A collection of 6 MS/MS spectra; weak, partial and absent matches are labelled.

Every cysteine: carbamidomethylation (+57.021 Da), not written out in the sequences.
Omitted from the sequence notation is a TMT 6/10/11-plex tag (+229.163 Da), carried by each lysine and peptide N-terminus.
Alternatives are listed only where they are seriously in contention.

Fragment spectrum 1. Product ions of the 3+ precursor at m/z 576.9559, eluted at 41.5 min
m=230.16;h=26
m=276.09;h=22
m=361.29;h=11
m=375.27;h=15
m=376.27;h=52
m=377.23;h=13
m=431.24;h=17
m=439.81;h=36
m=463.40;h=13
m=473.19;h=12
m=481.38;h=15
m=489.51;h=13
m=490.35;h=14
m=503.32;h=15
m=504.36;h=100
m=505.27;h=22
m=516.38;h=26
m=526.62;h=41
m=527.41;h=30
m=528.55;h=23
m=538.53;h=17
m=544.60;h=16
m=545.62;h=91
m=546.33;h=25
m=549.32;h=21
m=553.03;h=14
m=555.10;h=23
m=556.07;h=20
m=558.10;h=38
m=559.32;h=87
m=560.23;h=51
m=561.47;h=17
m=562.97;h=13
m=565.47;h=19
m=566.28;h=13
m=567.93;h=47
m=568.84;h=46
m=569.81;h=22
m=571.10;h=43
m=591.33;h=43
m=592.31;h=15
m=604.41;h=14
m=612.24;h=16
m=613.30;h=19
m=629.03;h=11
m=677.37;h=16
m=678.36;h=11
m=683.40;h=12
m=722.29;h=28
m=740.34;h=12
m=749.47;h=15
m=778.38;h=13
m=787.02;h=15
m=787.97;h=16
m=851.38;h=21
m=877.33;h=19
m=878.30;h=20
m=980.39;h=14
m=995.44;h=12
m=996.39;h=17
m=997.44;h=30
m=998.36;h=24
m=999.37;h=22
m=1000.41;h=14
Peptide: NHMHEEMSQK (firm)
Elemental formula: C66[13C]8H119N19[15N]2O22S2 | Explained intensity: 37% | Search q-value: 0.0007 | Protein match: Sarcoplasmic/endoplasmic reticulum calcium ATPase 3 (ATP2A3, Q93084) | Protein positions: 990-999 | Taxon: Homo sapiens | Order not fixed by the main ion series: N1-H2
Fragment assignments: 504.36 [y2], 559.32 [y7++], 376.27 [y1], 571.10 [parent-H2O+++], 591.33 [y3], 439.81 [b5++], 722.29 [y4], 505.27 [y2 M+1], 851.38 [y5], 878.30 [b5], 613.30 [b8++], 612.24 [b3], 677.37 [b9++], 375.27 [b4++], 749.47 [b4], 592.31 [y3 M+1], 481.38 [b2], 980.39 [y6], 377.23 [y1 M+1]

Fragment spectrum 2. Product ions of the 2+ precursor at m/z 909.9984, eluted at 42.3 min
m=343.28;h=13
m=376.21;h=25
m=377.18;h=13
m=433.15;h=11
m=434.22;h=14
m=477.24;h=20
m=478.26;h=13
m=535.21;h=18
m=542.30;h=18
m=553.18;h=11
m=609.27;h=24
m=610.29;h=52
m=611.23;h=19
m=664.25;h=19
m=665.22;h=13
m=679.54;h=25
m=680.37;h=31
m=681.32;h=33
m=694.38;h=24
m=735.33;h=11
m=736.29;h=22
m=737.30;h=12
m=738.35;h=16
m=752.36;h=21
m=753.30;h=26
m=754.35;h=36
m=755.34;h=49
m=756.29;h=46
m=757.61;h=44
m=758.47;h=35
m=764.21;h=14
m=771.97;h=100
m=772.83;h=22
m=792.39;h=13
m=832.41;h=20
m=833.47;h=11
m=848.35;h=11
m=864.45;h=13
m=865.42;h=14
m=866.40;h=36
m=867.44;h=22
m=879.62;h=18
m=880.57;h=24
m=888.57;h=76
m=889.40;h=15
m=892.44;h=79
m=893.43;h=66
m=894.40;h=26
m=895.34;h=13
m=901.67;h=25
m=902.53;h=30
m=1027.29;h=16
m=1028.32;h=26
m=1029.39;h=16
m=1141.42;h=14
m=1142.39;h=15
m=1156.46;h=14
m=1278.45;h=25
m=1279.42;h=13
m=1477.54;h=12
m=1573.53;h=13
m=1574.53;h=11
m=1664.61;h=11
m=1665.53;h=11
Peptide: LAQHITYVHQHSR (tentative) or TFSINYGSGRMK (speculative)
The fragments do not clearly separate these candidates.
Fragment assignments for the first candidate: 679.54 [b4], 664.25 [y5], 542.30 [b3], 1027.29 [y8], 343.28 [b1], 792.39 [b5]

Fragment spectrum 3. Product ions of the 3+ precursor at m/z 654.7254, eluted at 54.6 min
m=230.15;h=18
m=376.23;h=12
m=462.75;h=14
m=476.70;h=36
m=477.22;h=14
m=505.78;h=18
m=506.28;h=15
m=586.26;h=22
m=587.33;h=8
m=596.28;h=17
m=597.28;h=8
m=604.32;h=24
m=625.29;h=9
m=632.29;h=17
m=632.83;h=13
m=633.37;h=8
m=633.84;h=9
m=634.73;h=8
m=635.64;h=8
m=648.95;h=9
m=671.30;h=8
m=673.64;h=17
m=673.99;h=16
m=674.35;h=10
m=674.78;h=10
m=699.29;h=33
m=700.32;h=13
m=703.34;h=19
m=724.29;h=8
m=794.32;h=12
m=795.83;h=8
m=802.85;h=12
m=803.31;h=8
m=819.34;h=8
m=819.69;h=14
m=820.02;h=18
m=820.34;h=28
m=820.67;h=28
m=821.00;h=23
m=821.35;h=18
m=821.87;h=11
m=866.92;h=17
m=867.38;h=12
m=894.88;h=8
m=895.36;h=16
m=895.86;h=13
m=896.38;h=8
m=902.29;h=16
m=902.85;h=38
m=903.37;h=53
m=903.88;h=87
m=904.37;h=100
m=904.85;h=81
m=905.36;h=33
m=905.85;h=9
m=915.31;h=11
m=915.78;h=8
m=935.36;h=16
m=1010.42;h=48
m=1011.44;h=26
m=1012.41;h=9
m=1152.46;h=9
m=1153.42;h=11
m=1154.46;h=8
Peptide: GGNQLPRPPIVGGNK (good)
Elemental formula: C81[13C]8H150N24[15N]2O23 | Explained intensity: 22% | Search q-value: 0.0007 | Protein match: Actin nucleation-promoting factor WAS (WAS, P42768) | Protein positions: 322-336 | Taxon: Homo sapiens | Order not fixed by the main ion series: G1-Q4, P6-R7, P8-I10, G12-N14
Fragment assignments: 1010.42 [y8], 476.70 [b7++], 699.29 [b5], 1011.44 [y8 M+1], 604.32 [y4], 586.26 [b4], 703.34 [y5], 505.78 [y8++], 632.29 [y10++], 700.32 [b5 M+1], 376.23 [y1], 648.95 [parent-H2O+++]

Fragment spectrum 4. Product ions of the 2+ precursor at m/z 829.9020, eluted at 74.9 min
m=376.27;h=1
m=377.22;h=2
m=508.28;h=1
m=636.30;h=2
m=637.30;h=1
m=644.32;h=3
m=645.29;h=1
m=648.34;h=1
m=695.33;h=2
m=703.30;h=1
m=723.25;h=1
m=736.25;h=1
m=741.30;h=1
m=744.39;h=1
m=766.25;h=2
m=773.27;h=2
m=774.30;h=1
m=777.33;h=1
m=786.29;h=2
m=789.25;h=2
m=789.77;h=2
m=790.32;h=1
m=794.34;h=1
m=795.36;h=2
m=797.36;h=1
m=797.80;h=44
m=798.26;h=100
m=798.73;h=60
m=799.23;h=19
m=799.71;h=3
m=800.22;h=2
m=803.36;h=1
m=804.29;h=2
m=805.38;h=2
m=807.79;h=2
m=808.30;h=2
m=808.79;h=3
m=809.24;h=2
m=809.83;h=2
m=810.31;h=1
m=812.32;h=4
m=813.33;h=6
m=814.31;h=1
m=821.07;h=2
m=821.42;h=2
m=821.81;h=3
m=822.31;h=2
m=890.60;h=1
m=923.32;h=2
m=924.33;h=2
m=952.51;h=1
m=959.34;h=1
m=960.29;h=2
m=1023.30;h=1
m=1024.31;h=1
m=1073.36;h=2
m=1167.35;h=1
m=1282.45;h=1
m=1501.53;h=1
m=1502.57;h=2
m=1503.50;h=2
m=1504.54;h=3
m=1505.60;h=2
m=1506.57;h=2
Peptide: FMQSVTGWNM(+15.99)GR (good)
Elemental formula: C69[13C]4H112N19[15N]O20S2 | Explained intensity: 1% | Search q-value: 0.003 | Order not fixed by the main ion series: M2-V5, T6-R12
Fragment assignments: 377.22 [b1], 822.31 [b5]

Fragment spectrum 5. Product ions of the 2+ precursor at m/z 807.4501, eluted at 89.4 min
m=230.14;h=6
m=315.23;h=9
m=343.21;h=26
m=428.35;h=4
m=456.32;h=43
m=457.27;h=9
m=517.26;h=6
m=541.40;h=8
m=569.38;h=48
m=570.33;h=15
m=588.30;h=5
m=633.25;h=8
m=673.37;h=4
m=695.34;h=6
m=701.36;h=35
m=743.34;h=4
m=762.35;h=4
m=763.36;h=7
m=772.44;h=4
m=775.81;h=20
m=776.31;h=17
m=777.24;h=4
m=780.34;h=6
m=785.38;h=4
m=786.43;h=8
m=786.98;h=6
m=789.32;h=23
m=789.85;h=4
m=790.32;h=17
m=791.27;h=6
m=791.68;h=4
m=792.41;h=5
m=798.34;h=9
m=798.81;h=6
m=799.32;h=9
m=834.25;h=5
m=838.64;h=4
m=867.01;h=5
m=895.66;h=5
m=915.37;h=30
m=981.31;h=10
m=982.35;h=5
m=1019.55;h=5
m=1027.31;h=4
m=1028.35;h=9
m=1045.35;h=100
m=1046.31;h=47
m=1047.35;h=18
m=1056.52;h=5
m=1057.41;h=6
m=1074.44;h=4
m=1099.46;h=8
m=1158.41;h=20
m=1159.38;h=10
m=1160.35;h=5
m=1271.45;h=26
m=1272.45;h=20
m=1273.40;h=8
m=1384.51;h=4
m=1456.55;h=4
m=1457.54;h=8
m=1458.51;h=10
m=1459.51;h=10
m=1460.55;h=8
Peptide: ILLPSFSSFMSR (good)
Elemental formula: C72[13C]4H121N16[15N]O19S | Explained intensity: 53% | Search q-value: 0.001 | Protein match: Guided entry of tail-anchored proteins factor 1 (GET1, O00258) | Protein positions: 26-37 | Taxon: Homo sapiens | Order not fixed by the main ion series: P4-S8, F9-R12
Fragment assignments: 1045.35 [y9], 569.38 [b3], 1046.31 [y9 M+1], 456.32 [b2], 1271.45 [y11], 343.21 [b1], 1272.45 [y11 M+1], 1158.41 [y10], 570.33 [b3 M+1], 1159.38 [y10 M+1], 1028.35 [y9-NH3], 315.23 [a1], 799.32 [parent-NH3++], 457.27 [b2 M+1], 798.34 [parent-H2O++], 541.40 [a3], 1056.52 [b8-H2O], 428.35 [a2], 1027.31 [y9-H2O], 1074.44 [b8]

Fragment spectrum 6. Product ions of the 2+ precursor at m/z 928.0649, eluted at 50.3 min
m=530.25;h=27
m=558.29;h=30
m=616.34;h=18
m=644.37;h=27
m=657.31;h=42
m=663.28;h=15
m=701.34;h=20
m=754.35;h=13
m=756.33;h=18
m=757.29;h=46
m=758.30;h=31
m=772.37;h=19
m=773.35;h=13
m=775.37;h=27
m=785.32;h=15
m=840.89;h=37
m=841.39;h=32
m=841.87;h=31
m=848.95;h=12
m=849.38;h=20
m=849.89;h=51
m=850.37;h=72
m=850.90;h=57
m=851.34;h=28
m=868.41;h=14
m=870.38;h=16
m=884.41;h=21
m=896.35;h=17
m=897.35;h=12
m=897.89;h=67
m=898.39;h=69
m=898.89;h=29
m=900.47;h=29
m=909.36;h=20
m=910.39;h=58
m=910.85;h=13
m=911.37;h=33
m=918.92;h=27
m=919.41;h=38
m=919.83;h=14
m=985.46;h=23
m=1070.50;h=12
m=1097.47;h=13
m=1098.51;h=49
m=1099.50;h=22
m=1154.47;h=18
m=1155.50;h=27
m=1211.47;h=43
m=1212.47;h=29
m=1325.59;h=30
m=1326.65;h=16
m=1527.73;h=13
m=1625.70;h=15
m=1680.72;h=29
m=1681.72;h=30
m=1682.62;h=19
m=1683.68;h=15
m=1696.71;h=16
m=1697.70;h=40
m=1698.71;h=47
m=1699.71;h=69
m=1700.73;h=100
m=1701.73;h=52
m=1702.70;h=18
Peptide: GEKGDPGLIGPK (tentative)
Fragment assignments: 910.39 [y7], 919.41 [parent-H2O++], 1325.59 [b9], 530.25 [y3], 756.33 [y5 or b3-NH3], 1326.65 [b9 M+1], 785.32 [y11++]

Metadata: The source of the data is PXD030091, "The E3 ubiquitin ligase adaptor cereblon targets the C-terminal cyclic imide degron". Species listed for the study: Homo sapiens and Bos taurus. The study maps C-terminal cyclic imide post-translational modifications in proteins and tests whether the E3 ligase adaptor cereblon recognises them as degrons. Proteomes of tissues (red blood cells, bovine lens) and human cell lines were profiled by TMT-labelled quantitative proteomics to see how cereblon regulates these modifications globally. Experimental condition: strain: MM.1S; material: cells. Proteolysis: trypsin. Acquisition: CID on Orbitrap Fusion Lumos. Expect fragment mass errors of up to 0.5 m/z.